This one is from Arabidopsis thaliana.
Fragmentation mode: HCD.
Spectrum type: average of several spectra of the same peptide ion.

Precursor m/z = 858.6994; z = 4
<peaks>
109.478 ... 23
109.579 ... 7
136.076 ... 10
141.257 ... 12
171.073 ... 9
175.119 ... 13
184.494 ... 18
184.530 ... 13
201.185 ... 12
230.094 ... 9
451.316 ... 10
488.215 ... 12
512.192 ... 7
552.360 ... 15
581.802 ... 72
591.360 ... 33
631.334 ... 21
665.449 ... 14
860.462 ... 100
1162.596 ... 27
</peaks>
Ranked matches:
1) [+304.2054]-RQETVEDVPC[+57.0215]GNTVAM[+15.9949]VGLDQFITK[+304.2054] (confidence 0.60)
2) something else (confidence 0.40)
Annotation: 451.316 is y1 | 552.360 is y2 | 581.802 is b7(2+) | 631.334 is b8(2+) | 665.449 is y3 | 1162.596 is b7